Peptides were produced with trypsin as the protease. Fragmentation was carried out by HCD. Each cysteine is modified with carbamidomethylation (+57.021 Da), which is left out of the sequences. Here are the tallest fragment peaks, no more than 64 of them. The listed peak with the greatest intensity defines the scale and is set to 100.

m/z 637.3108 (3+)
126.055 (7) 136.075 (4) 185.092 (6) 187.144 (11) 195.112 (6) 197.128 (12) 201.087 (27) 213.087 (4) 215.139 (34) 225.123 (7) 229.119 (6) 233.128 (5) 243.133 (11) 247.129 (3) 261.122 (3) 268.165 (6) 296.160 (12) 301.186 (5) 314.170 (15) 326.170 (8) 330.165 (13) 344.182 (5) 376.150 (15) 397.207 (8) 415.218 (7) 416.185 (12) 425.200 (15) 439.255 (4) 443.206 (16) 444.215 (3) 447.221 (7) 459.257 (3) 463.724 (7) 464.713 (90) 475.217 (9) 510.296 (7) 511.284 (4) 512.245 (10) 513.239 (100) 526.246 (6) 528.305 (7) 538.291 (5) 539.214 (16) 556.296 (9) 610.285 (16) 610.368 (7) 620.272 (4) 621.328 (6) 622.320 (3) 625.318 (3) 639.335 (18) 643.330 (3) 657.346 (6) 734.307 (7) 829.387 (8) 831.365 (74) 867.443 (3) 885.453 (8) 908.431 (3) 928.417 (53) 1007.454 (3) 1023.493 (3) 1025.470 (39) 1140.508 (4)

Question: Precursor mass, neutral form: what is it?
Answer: M = (m/z − 1.00728) × 3 = 1908.911 Da.

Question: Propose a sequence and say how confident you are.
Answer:
1. ELAEITLDPPPN[Deamidated]CSAGPK - 99%

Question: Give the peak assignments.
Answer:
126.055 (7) [unassigned] 136.075 (4) [unassigned] 185.092 (6) [int(DP-CO)] 187.144 (11) [unassigned] 195.112 (6) [int(PP)] 197.128 (12) [unassigned] 201.087 (27) [int(AE)] 213.087 (4) [int(DP)] 215.139 (34) [a2] 225.123 (7) [b2-H2O] 229.119 (6) [int(LD)] 233.128 (5) [unassigned] 243.133 (11) [b2] 247.129 (3) [unassigned] 261.122 (3) [unassigned] 268.165 (6) [unassigned] 296.160 (12) [b3-H2O] 301.186 (5) [y3] 314.170 (15) [b3] 326.170 (8) [int(LDP)] 330.165 (13) [int(TLD)] 344.182 (5) [int(EIT)] 376.150 (15) [unassigned] 397.207 (8) [unassigned] 415.218 (7) [int(AEIT)] 416.185 (12) [y8²⁺] 425.200 (15) [b4-H2O] 439.255 (4) [unassigned] 443.206 (16) [unassigned] 444.215 (3) [unassigned] 447.221 (7) [unassigned] 459.257 (3) [y5] 463.724 (7) [unassigned] 464.713 (90) [y9²⁺] 475.217 (9) [unassigned] 510.296 (7) [unassigned] 511.284 (4) [unassigned] 512.245 (10) [unassigned] 513.239 (100) [y10²⁺] 526.246 (6) [unassigned] 528.305 (7) [a5] 538.291 (5) [b5-H2O] 539.214 (16) [unassigned] 556.296 (9) [b5] 610.285 (16) [unassigned] 610.368 (7) [unassigned] 620.272 (4) [unassigned] 621.328 (6) [unassigned] 622.320 (3) [unassigned] 625.318 (3) [unassigned] 639.335 (18) [b6-H2O] 643.330 (3) [unassigned] 657.346 (6) [b6] 734.307 (7) [y7] 829.387 (8) [unassigned] 831.365 (74) [y8] 867.443 (3) [b8-H2O] 885.453 (8) [b8] 908.431 (3) [unassigned] 928.417 (53) [y9] 1007.454 (3) [y10-H2O] 1023.493 (3) [unassigned] 1025.470 (39) [y10] 1140.508 (4) [y11]

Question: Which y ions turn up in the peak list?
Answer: y3, y5, y7, y8, y9, y10 and y11.

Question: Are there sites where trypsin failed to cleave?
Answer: There are none.